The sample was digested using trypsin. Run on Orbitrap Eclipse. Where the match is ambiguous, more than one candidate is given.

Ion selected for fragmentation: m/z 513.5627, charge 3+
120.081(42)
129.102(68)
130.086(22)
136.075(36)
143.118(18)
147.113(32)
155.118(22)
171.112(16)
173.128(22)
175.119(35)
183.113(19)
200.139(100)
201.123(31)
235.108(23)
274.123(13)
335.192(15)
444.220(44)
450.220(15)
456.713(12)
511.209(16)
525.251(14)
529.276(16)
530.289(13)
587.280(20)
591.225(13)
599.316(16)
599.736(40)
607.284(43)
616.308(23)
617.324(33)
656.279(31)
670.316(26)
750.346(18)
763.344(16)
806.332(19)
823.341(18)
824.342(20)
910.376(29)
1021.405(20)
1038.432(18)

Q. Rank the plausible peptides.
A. NILC(cam)QC(cam)YHDTSK
Estimated probability: 0.99

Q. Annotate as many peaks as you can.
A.
m/z 147.113: y1
m/z 335.192: y3
m/z 450.220: y4
m/z 587.280: y5
m/z 750.346: y6
m/z 910.376: y7
m/z 1038.432: y8
m/z 599.736: y9^2
m/z 656.279: y10^2
m/z 129.102: y1-18
m/z 130.086: y1-17
m/z 1021.405: y8-17
m/z 511.209: y8-17^2
m/z 591.225: y9-17^2
m/z 200.139: a2
m/z 274.123: int(LC(cam))
m/z 136.075: immonium Y

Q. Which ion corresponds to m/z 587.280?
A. For m/z 587.280, the assignment is y5: the last 5 residues (HDTSK), charge 1+.

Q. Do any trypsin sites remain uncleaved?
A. No missed cleavages.

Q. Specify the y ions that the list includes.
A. y1, y3, y4, y5, y6, y7, y8, y9 and y10.

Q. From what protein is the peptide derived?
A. AB hydrolase-1 domain-containing protein (KIW84_022624, A0A9D5BB88, Pisum sativum), residues 228 to 239.